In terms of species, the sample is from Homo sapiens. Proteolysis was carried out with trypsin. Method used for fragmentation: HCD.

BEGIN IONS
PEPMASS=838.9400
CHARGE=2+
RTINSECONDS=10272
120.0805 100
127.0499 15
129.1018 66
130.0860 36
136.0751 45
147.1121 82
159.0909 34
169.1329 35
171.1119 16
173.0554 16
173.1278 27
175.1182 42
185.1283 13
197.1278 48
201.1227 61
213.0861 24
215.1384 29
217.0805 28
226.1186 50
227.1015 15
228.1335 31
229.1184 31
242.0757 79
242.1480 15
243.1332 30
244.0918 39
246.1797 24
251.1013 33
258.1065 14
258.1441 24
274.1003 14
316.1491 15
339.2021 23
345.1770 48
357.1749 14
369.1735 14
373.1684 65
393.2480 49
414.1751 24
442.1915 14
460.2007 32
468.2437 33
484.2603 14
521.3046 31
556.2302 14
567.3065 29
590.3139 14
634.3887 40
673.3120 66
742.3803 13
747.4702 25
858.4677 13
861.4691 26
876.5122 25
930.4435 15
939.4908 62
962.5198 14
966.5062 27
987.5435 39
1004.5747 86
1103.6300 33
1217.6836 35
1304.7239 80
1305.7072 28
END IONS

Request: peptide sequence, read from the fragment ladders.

A precursor at m/z 838.9400 with charge 2+ means a neutral mass of 1675.865 Da.

Beginning at water plus a proton (19.018), read the y ions from the C-terminus:
y1 147.1121: +128.0943 = K
y2 246.1797: +99.0676 = V
y3 393.2480: +147.0683 = F
y4 521.3046: +128.0566 = Q
y5 634.3887: +113.0841 = L/I
y6 747.4702: +113.0815 = L/I
y7 876.5122: +129.0420 = E
y8 1004.5747: +128.0625 = Q
y9 1103.6300: +99.0553 = V
y10 1217.6836: +114.0536 = N
y11 1304.7239: +87.0403 = S
Delta (MH+ - last y): 372.15 = a mass that would fit W + W

b-ion series, N-terminus onward, starting at 1.007 (a proton):
b ion 373.1684: +372.1611 = a mass that would fit W + W
b ion 460.2007: +87.0323 = S
b ion 673.3120: +213.1113 = a gap that could be G + R, or N + V

Partial sequence: {372.1611}SNVQELLQFVK. L is written for L/I.

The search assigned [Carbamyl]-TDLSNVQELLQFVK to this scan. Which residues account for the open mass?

Gap 372.1611 -> [Carbamyl]-TDL (372.164)
The peptide's calculated mass is 1675.878 Da.

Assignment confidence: secure, 99%
Identified fragments: 120.0805 immonium F, 1004.5747 y8, 147.1121 y1, 1304.7239 y11, 242.0757 b2-H2O, 673.3120 b6, 129.1018 y1-H2O, 373.1684 b3, 201.1227 internal LS, 393.2480 y3, 345.1770 a3, 634.3887 y5, 987.5435 y8-NH3, 130.0860 y1-NH3, 1217.6836 y10, 1103.6300 y9, 460.2007 b4, 521.3046 y4, 228.1335 internal VQ, 229.1184 internal DL, 243.1332 internal EL, 215.1384 internal EL-CO, 173.1278 internal LS-CO, 876.5122 y7, 747.4702 y6, 246.1797 y2, 242.1480 internal LQ, 316.1491 internal DLS, 556.2302 b5-H2O, 357.1749 internal VQE, 258.1065 internal QE, 442.1915 b4-H2O